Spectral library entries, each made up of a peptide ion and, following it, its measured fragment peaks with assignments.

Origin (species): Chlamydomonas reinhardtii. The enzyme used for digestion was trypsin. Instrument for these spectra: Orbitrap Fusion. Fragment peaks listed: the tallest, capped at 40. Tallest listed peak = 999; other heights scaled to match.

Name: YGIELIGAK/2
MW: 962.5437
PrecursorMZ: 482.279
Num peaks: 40
119.049 36
129.102 48 y1-H2O
130.086 23 y1-NH3
136.076 999 Y immonium
143.118 45 internal GI-CO
147.044 44
147.113 54 y1
148.076 55
171.113 50 internal GI
193.097 88 a2
199.180 18
215.139 40 internal IE-CO
218.150 54 y2
221.092 190 b2
243.134 82 internal IE
275.171 284 y3
284.196 11 internal LIG
289.154 18
300.155 78 internal GIE
334.176 28 b3
338.207 11 internal IEL-H2O
356.217 31 internal IEL
368.217 11
371.193 17
372.236 43 y7 2+
388.255 178 y4
395.228 26
413.239 102 internal GIEL
445.208 11 b4-H2O
446.192 11
463.218 25 b4
473.765 16 p-NH3 2+
484.277 17
501.339 225 y5
541.298 19
576.302 13 b5
612.371 60 y6-H2O
630.382 413 y6
743.466 258 y7
800.487 640 y8
Estimated confidence: high

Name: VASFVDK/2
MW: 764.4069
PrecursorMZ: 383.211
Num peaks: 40
120.081 503 F immonium
129.102 700 y1-H2O
130.086 875 y1-NH3
136.076 999
143.118 408 a2
147.113 986 y1
171.113 144 b2
173.128 140
173.485 395
175.119 211
200.139 211
207.113 231
233.165 138
235.107 190
237.129 164
244.165 234
246.181 743
247.107 914
262.139 643 y2
272.171 141
274.118 166
275.102 301
288.133 140
301.172 310
307.142 180
347.054 142
358.179 150
361.208 244 y3
373.713 515
388.161 541
389.145 532
413.414 141
456.281 153
457.207 154
473.307 253
501.245 351
550.334 179
595.307 552 y5
601.338 180
666.345 367 y6
Estimated confidence: high

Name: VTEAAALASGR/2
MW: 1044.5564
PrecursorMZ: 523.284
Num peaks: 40
129.102 107
152.057 97
173.128 162 a2
199.180 723
201.123 88 b2
223.063 80
226.033 81
227.175 248
252.488 82
263.008 83
289.187 85
298.139 99
301.059 100
303.055 86
336.742 82
356.453 81
366.962 87
390.209 129 y4
400.692 98
413.694 85
466.915 84
503.293 143 y5
513.775 105
514.280 125 p-H2O 2+
515.281 654
534.000 81
574.331 262 y6
616.993 82
640.494 80
645.368 259 y7
705.547 81
716.405 223 y8
818.389 999
845.447 311 y9
855.064 95
871.461 80
878.386 89
931.470 92
1023.027 84
1045.108 86
Estimated confidence: high

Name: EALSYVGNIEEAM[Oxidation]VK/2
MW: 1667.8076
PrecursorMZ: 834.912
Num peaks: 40
136.076 106 Y immonium
155.081 75
173.485 191
183.076 111 b2-H2O
201.087 270 b2
201.124 63 internal LS
223.107 67
271.140 63 internal VGN
296.160 99 b3-H2O
314.170 102 b3
346.176 111
355.069 70
362.134 75
365.182 179
382.172 65
383.192 187 b4-H2O
393.216 163 y3
401.201 85 b4
432.212 84
433.171 113
464.253 108 y4
479.212 66
518.261 74
528.244 111
536.273 77
546.255 166 b5-H2O
550.250 107
593.297 101 y5
722.339 241 y6
942.490 225 y9-CH4SO
949.466 108 y8
1006.486 999 y9
1041.557 245 y10-CH4SO
1044.610 61
1105.555 508 y10
1206.055 62
1268.620 194 y11
1291.653 130 y12-CH4SO
1355.649 208 y12
1375.250 61
Estimated confidence: high

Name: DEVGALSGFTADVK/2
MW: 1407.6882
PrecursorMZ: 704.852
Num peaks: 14
97.452 104
217.082 373 a2
228.133 58 internal VGA
245.076 999 b2
246.182 120 y2
344.141 197 b3
401.169 78 b4
426.200 87
737.378 220 y7
824.416 580 y8
937.493 349 y9
1008.523 104 y10
1065.561 543 y11
1164.616 74 y12
Estimated confidence: high